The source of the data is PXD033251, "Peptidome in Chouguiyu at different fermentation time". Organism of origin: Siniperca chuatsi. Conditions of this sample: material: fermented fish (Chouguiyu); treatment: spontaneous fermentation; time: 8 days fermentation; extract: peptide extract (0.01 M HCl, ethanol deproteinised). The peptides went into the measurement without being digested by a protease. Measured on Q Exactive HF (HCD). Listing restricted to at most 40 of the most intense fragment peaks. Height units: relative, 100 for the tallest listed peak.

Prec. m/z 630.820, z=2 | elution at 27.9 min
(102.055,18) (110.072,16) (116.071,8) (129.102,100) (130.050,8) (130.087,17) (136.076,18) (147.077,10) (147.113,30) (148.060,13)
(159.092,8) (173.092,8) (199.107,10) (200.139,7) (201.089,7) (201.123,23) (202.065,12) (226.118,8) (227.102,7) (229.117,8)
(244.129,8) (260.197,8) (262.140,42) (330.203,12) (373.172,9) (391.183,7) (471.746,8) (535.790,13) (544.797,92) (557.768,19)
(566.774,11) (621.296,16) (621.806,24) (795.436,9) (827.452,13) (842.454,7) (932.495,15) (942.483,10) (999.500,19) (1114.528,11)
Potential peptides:
  GDWRKNIEDK, high
Modified residues: none | Monoisotopic mass: 1259.6258 Da | Matched intensity: 57% | Backbone bonds with an ion: 4 of 9 | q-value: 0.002 | Observed mass: 1259.625 Da
Assignments: 102.055 -> immonium E; 129.102 -> y1-H2O; 130.087 -> y1-NH3; 147.113 -> y1; 159.092 -> immonium W; 244.129 -> y2-H2O; 262.140 -> y2; 373.172 -> y3-H2O; 391.183 -> y3; 535.790 -> y8-H2O++; 544.797 -> y8++; 557.768 -> b9++; 999.500 -> b8; 1114.528 -> b9